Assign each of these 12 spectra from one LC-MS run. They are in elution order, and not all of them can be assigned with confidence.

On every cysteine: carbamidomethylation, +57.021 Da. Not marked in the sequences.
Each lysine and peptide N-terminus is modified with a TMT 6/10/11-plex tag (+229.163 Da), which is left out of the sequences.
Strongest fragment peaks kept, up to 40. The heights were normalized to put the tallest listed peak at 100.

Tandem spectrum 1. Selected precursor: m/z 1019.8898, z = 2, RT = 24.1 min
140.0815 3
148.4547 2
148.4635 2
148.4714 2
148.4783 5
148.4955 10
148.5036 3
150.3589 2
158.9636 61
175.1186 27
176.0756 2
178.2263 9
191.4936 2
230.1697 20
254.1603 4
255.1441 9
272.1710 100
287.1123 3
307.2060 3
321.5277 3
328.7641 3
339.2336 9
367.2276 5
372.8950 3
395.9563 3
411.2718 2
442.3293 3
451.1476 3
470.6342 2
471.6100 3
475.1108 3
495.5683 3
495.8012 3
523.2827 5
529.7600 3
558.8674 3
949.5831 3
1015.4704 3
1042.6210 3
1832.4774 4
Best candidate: HSS[Phospho]PHQS[Phospho]EDEEDPR [leaning] or HS[Phospho]SPHQS[Phospho]EDEEDPR [doubtful]
The peaks do not settle the modification site.
Protein: Glycogen [starch] synthase, muscle (GYS1, P13807); Residues: 651-664
Assignments (best match): y1 (175.1186) | y2 (272.1710) | b1 (367.2276) | y2-H2O (254.1603) | y2-NH3 (255.1441) | b3-H3PO4 (523.2827) | a1 (339.2336) | intact tag (230.1697)

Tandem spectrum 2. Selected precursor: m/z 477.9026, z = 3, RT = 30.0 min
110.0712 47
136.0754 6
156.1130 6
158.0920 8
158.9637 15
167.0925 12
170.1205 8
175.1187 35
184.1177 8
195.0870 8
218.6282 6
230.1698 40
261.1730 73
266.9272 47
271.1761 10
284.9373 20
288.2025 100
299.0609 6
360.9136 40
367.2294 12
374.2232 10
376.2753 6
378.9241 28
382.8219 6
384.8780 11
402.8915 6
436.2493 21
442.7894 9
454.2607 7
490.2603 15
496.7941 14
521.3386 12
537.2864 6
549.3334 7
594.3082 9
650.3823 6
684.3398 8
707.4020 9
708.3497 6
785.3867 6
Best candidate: HS[Phospho]LTGHSDIR [fairly confident] or HSLT[Phospho]GHSDIR [doubtful]
The peaks do not settle the modification site.
Explained intensity: 51%; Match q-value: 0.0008; Protein: Serine/threonine-protein kinase SIK3 (SIK3, Q9Y2K2); Residues: 977-986
Assignments (best match): y1 (175.1187) | y2 (288.2025) | y4 (490.2603) | y6 (684.3398) | y7 (785.3867) | b1 (367.2294) | b1²⁺ (184.1177) | y1-NH3 (158.0920) | y2-NH3 (271.1761) | b2-H3PO4 (436.2493) | b2-H3PO4²⁺ (218.6282) | b3-H3PO4 (549.3334) | b4-H3PO4 (650.3823) | b5-H3PO4 (707.4020) | int GH-CO (167.0925) | int GH (195.0870) | immonium H (110.0712) | intact tag (230.1698)

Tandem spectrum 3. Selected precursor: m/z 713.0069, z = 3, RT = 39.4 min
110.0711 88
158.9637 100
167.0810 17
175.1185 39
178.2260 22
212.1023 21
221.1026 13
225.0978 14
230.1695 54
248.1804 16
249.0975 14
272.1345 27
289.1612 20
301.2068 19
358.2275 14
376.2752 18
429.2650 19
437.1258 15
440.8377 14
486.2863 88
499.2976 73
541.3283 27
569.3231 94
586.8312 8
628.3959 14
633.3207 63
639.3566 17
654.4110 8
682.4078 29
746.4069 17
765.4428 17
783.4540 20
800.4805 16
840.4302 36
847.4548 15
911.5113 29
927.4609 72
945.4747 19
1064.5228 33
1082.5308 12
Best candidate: AGAGM[Oxidation]ITQHSSNAS[Phospho]PINR [confident]
Explained intensity: 70%; Protein: SAFB-like transcription modulator (SLTM, Q9NWH9); Residues: 989-1006
Assignments: y1 (175.1185) | y2 (289.1612) | y4 (499.2976) | b1 (301.2068) | b2 (358.2275) | b3 (429.2650) | b4 (486.2863) | b5 (633.3207) | b6 (746.4069) | b7 (847.4548) | y2-NH3 (272.1345) | y6-H3PO4 (639.3566) | y8-H3PO4 (840.4302) | y9-H3PO4 (927.4609) | y10-H3PO4 (1064.5228) | b5-CH4SO (569.3231) | b6-CH4SO (682.4078) | b7-CH4SO (783.4540) | b8-CH4SO (911.5113) | int HS (225.0978) | immonium H (110.0711) | intact tag (230.1695)

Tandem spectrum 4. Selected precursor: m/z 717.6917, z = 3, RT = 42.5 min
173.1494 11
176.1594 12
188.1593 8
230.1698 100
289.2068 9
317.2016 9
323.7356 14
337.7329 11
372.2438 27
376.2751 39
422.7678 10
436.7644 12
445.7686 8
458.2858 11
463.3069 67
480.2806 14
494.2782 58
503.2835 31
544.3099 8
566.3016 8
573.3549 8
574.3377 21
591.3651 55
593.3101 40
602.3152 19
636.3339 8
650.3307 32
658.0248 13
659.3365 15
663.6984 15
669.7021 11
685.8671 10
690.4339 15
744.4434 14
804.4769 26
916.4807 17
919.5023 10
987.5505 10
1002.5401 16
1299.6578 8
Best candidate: SKS[Phospho]EDM[Oxidation]DNVQSK [confident]
Explained intensity: 60%; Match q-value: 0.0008; Protein: Activating transcription factor 7-interacting protein 1 (ATF7IP, Q6VMQ6); Residues: 557-568
Assignments: y1 (376.2751) | y2 (463.3069) | y3 (591.3651) | y4 (690.4339) | y5 (804.4769) | y6 (919.5023) | b1 (317.2016) | b2²⁺ (337.7329) | y3-H2O (573.3549) | y3-NH3 (574.3377) | y7-CH4SO (1002.5401) | b3-H3PO4²⁺ (372.2438) | b4-H3PO4²⁺ (436.7644) | b5-H3PO4 (987.5505) | b5-H3PO4²⁺ (494.2782) | a1 (289.2068) | intact tag (230.1698)

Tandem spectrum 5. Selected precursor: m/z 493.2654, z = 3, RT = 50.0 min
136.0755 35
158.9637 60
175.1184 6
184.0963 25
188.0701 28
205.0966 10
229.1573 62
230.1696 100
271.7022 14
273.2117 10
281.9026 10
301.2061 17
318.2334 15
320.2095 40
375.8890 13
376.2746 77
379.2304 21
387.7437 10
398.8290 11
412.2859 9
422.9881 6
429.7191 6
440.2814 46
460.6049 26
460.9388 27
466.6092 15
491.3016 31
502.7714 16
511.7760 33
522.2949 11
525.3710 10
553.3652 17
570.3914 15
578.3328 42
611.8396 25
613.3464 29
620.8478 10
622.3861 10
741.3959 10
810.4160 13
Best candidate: ARLS[Phospho]YSDK [confident]
Explained intensity: 60%; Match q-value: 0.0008; Protein: Protein kinase C delta type (PRKCD, Q05655); Residues: 642-649
Assignments: y1 (376.2746) | y2 (491.3016) | y3 (578.3328) | y4 (741.3959) | b1 (301.2061) | b2²⁺ (229.1573) | b3 (570.3914) | y5-H3PO4 (810.4160) | b2-NH3 (440.2814) | b3-NH3 (553.3652) | b4-H3PO4²⁺ (320.2095) | b7-H3PO4²⁺ (502.7714) | a1 (273.2117) | precursor-H3PO4³⁺ (460.6049) | immonium Y (136.0755) | intact tag (230.1696) | precursor-H3PO4³⁺ 13C (460.9388)

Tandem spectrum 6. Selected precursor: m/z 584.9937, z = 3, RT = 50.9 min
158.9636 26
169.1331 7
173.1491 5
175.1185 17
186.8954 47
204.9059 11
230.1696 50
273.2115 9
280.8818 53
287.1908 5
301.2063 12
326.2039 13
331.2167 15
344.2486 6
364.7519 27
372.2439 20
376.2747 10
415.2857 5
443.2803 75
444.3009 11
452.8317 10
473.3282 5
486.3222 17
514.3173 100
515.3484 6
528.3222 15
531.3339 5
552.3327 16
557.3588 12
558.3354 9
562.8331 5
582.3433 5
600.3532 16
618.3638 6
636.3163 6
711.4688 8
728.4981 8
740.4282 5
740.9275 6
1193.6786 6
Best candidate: TLSS[Phospho]PTEPVKR [fairly confident] or TLSSPT[Phospho]EPVKR [doubtful]
The peaks do not settle the modification site.
Explained intensity: 29%; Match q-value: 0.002; Protein: Proteasome subunit beta type-10 (PSMB10, P40306); Residues: 227-237
Assignments (best match): y1 (175.1185) | y4 (728.4981) | y4²⁺ (364.7519) | y7²⁺ (528.3222) | b1 (331.2167) | b2 (444.3009) | b3 (531.3339) | y2-NH3 (515.3484) | y4-NH3 (711.4688) | y8-H3PO4²⁺ (562.8331) | b4-H3PO4 (600.3532) | precursor-H3PO4³⁺ (552.3327) | intact tag (230.1696)

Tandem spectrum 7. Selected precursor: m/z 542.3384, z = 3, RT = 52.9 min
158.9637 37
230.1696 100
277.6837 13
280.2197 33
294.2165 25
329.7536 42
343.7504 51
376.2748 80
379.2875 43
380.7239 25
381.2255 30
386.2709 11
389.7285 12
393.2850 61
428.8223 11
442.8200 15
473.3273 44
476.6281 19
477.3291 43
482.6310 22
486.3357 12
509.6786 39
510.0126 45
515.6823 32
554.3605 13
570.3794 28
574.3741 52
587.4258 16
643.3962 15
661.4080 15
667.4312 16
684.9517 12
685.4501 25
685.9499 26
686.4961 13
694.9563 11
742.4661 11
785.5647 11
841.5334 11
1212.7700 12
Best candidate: KVVVS[Phospho]PTK [fairly confident]
Explained intensity: 48%; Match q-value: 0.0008; Protein: Nucleolin (NCL, P19338); Residues: 63-70
Assignments: y1 (376.2748) | y3 (574.3741) | b1 (587.4258) | b1²⁺ (294.2165) | b2 (686.4961) | b2²⁺ (343.7504) | b3 (785.5647) | b3²⁺ (393.2850) | b4²⁺ (442.8200) | y4-H3PO4 (643.3962) | y5-H3PO4 (742.4661) | y6-H3PO4 (841.5334) | precursor-H3PO4³⁺ (509.6786) | intact tag (230.1696) | precursor-H3PO4³⁺ 13C (510.0126)

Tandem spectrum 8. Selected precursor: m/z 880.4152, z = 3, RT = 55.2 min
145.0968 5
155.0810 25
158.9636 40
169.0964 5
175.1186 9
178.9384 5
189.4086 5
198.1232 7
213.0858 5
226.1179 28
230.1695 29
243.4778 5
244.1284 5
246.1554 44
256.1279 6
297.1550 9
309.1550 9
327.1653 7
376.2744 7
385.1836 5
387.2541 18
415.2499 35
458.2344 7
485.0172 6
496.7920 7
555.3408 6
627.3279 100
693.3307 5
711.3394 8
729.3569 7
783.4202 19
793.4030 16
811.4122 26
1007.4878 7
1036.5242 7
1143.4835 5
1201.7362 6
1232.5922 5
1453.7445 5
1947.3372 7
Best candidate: GGAPDPSPGATATPGAPAQPSS[Phospho]PDAR [tentative] or GGAPDPSPGATATPGAPAQPS[Phospho]SPDAR [doubtful] or GGAPDPSPGATAT[Phospho]PGAPAQPSSPDAR [doubtful]
The peaks do not settle the modification site.
Protein: Zinc finger and BTB domain-containing protein 7A (ZBTB7A, O95365); Residues: 505-530
Assignments (best match): y1 (175.1186) | y2 (246.1554) | y4 (458.2344) | b3 (415.2499) | b5 (627.3279) | b7 (811.4122) | b10 (1036.5242) | y7-H3PO4 (711.3394) | y10-H3PO4 (1007.4878) | y13-H3PO4 (1232.5922) | b7-H2O (793.4030) | a3 (387.2541) | a7 (783.4202) | int PG (155.0810) | int AP (169.0964) | int QP-CO (198.1232) | int PD (213.0858) | int QP (226.1179) | int ATA (244.1284) | int TPG (256.1279) | int PAQ (297.1550) | int PGAT (327.1653) | intact tag (230.1695)

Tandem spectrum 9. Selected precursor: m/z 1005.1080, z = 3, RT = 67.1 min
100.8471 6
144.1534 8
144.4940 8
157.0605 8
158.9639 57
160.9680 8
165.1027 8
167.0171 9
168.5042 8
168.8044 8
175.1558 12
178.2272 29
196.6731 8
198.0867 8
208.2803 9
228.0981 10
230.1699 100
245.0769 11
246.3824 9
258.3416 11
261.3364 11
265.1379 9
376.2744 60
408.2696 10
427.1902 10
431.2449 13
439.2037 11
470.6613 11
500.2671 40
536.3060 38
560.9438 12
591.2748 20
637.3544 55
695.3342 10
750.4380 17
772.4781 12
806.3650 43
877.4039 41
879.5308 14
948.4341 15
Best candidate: GGSCSQAACSNSAQGSDES[Phospho]LITCK [doubtful] or GGSCSQAACS[Phospho]NSAQGSDESLITCK [doubtful] or GGSCSQAACSNSAQGS[Phospho]DESLITCK [doubtful] or GGSCSQAACSNS[Phospho]AQGSDESLITCK [doubtful]
The peaks do not settle the modification site.
Protein: HLA class I histocompatibility antigen, C alpha chain (HLA-C, P10321); Residues: 342-365
Assignments (best match): y1 (376.2744) | y2 (536.3060) | y3 (637.3544) | y4 (750.4380) | b3 (431.2449) | b4 (591.2748) | b6 (806.3650) | b7 (877.4039) | b8 (948.4341) | intact tag (230.1699)

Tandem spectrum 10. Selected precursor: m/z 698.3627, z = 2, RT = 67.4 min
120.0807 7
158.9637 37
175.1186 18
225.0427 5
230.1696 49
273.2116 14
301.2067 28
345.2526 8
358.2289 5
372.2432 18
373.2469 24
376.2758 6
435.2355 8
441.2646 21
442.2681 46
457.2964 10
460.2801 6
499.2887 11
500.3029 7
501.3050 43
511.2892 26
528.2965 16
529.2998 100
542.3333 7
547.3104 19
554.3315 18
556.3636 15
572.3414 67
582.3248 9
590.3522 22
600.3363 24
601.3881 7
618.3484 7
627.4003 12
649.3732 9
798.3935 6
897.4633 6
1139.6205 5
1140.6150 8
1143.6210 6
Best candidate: QENGAS[Phospho]VILR [fairly confident]
Explained intensity: 12%; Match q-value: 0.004; Protein: Elongation factor 1-delta (EEF1D, P29692); Residues: 39-48
Assignments: y1 (175.1186) | b1 (358.2289) | b6-H3PO4 (798.3935) | b7-H3PO4 (897.4633) | precursor-H3PO4²⁺ (649.3732) | intact tag (230.1696)

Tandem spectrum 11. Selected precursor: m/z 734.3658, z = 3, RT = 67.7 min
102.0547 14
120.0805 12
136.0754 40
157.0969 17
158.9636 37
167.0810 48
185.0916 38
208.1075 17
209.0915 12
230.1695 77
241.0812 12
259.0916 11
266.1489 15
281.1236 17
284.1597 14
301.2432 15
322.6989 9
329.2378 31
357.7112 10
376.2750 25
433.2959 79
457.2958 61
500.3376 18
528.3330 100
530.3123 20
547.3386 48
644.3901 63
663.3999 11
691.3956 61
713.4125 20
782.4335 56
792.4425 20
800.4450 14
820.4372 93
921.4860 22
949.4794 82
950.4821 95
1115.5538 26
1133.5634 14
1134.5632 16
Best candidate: VQAYEEPSVASS[Phospho]PNGK [fairly confident] or VQAYEEPSVAS[Phospho]SPNGK [doubtful]
The peaks do not settle the modification site.
Explained intensity: 88%; Protein: Ribonucleases P/MRP protein subunit POP1 (POP1, Q99575); Residues: 719-734
Assignments (best match): y1 (376.2750) | y2 (433.2959) | y3 (547.3386) | y4 (644.3901) | y4²⁺ (322.6989) | b1 (329.2378) | b2 (457.2958) | b3 (528.3330) | b4 (691.3956) | b5 (820.4372) | b6 (949.4794) | b8 (1133.5634) | y3-NH3 (530.3123) | y5-H3PO4 (713.4125) | y6-H3PO4 (800.4450) | b8-H2O (1115.5538) | a1 (301.2432) | a3 (500.3376) | a4 (663.3999) | a5 (792.4425) | a6 (921.4860) | int PS-CO (157.0969) | int PS-H2O (167.0810) | int PS (185.0916) | int EE-H2O (241.0812) | int EE (259.0916) | int PSV-H2O (266.1489) | int PSV (284.1597) | immonium E (102.0547) | immonium Y (136.0754) | intact tag (230.1695) | b6 13C (950.4821) | b8 13C (1134.5632)

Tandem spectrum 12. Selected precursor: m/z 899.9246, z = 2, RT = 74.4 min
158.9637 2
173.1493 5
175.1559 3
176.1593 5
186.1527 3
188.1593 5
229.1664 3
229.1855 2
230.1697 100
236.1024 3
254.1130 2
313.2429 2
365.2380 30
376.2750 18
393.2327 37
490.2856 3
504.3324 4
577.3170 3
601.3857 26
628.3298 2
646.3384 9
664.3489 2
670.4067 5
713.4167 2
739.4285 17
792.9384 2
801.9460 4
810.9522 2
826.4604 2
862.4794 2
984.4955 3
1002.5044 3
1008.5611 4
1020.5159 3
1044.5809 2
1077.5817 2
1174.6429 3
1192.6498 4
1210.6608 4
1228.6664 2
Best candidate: YPSSIS[Phospho]SS[Phospho]PQK [tentative] or YPSSISS[Phospho]S[Phospho]PQK [tentative]
The peaks do not settle the modification site.
Protein: Ubiquitin-associated protein 2-like (UBAP2L, Q14157); Residues: 602-612
Assignments (best match): y1 (376.2750) | y2 (504.3324) | y3 (601.3857) | b1 (393.2327) | b2 (490.2856) | b3 (577.3170) | b4 (664.3489) | y4-H3PO4 (670.4067) | b4-H2O (646.3384) | a1 (365.2380) | intact tag (230.1697)

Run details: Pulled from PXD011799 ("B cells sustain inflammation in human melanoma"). The sample was sourced from Homo sapiens. Recorded for this sample: material: EBV-immortalized B cells (peripheral blood and tumor-associated); extract: TiO2 phosphopeptide enrichment; fraction: 9. The digest was prepared with trypsin. Acquisition details: instrument Orbitrap Fusion Lumos, fragmentation HCD.